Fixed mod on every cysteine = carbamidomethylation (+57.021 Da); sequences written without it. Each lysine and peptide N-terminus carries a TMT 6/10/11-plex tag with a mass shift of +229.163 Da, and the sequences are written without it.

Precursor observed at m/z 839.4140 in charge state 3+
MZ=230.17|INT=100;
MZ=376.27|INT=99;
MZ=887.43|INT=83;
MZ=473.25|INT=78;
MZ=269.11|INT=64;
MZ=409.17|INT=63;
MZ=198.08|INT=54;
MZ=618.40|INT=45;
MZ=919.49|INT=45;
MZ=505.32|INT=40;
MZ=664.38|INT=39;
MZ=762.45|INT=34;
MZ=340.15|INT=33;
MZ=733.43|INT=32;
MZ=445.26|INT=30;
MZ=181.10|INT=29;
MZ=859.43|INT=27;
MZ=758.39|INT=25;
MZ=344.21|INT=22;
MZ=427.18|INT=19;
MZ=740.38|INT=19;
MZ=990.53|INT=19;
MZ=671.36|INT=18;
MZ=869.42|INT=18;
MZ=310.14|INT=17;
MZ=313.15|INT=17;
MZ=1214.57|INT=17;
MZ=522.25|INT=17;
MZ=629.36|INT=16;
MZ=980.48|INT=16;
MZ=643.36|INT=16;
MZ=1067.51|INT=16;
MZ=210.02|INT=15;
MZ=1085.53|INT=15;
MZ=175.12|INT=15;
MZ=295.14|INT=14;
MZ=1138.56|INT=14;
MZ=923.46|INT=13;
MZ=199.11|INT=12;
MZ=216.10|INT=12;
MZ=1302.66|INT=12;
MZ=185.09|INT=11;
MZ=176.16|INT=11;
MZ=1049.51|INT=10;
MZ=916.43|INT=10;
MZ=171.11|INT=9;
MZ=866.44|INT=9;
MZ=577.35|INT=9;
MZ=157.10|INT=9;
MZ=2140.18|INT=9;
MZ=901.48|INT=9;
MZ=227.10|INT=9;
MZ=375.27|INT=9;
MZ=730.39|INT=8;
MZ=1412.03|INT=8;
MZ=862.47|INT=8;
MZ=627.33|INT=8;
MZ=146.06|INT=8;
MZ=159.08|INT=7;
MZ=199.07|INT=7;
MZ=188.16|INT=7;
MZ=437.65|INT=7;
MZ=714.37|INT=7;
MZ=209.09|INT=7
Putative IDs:
1. NEPTSEPTEPSQAGEDLEK - 0.90
Modified residues: only the fixed ones
Formula: C100[13C]8H172N24[15N]2O42
Calculated mass: 2515.2332 Da
Precursor neutral mass: 2515.220 Da
Order taken from the database: P3-T4, P7-T8, P10-Q12
Fragment annotation: {"y1": 376.27, "y2": 505.32, "y3": 618.40, "y4": 733.43, "y5": 862.47, "y6": 919.49, "y7": 990.53, "y10": 1302.66, "b1": 344.21, "b2": 473.25, "b4": 671.36, "b5": 758.39, "b6": 887.43, "b8": 1085.53, "b9": 1214.57, "y6-H2O": 901.48, "b5-H2O": 740.38, "b6-H2O": 869.42, "b8-H2O": 1067.51, "a2": 445.26, "a4": 643.36, "a5": 730.39, "a6": 859.43, "internal-PS-CO": 157.10, "internal-PT-CO": 171.11, "internal-PT-H2O": 181.10, "internal-PS": 185.09, "internal-PT": 199.11, "internal-EP-H2O": 209.09, "internal-SQ": 216.10, "internal-EP": 227.10, "internal-PSQ-H2O": 295.14, "internal-PSQ": 313.15, "cleaved tag": 230.17}

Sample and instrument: The sample material stems from Homo sapiens. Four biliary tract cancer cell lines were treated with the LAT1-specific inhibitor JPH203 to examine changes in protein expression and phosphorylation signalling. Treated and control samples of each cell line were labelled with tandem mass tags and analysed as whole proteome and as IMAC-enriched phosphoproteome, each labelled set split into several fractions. The sample: strain: KKU-213; material: biliary tract cancer cells; extract: whole proteome. Protein cleavage by trypsin. The data come from Q Exactive.